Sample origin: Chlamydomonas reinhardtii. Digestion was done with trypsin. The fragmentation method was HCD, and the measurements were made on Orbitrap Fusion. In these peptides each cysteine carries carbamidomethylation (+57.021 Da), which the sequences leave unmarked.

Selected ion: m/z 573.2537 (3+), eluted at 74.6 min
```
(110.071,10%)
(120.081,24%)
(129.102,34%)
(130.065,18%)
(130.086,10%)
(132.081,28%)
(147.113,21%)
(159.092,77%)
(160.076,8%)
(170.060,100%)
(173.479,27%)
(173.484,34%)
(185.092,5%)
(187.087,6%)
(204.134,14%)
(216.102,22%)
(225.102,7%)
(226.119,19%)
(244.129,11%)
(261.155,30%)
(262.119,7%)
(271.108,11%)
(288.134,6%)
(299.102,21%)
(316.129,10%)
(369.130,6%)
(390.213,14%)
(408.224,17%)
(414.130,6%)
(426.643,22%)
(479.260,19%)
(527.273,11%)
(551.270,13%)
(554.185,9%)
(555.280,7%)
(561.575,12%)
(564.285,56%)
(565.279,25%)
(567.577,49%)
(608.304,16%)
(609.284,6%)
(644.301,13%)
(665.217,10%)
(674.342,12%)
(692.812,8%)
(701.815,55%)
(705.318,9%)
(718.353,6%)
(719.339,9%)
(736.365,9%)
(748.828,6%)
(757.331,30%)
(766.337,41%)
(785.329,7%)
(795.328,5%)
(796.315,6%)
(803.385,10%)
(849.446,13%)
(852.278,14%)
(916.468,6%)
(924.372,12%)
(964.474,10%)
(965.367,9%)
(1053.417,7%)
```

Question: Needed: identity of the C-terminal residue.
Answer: K = lysine.

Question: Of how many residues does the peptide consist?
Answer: Number of residues: 14.

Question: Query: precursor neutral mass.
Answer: 1716.739 Da, which is the difference m/z − 1.00728 multiplied by 3.

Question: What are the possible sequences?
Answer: {"WEDADHDLQEAFNK": "high"}

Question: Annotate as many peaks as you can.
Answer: 110.071 (immonium H), 120.081 (immonium F), 129.102 (y1-H2O), 130.086 (y1-NH3), 147.113 (y1), 159.092 (immonium W), 244.129 (y2-NH3), 261.155 (y2), 262.119 (int. FN), 288.134 (a2), 316.129 (b2), 408.224 (y3), 479.260 (y4), 551.270 (y9 2+), 567.577 (precursor-NH3 3+), 608.304 (y5), 644.301 (y11 2+), 692.812 (y12-H2O 2+), 701.815 (y12 2+), 718.353 (y6-H2O), 719.339 (y6-NH3), 736.365 (y6), 757.331 (y13-H2O 2+), 766.337 (y13 2+), 849.446 (y7), 964.474 (y8)
Looks chimeric with: QTLEFHWGK, charge 2, m/z 573.29; its peaks: 204.134 (y2), 390.213 (y3), 527.273 (y4), 674.342 (y5), 803.385 (y6), 916.468 (y7)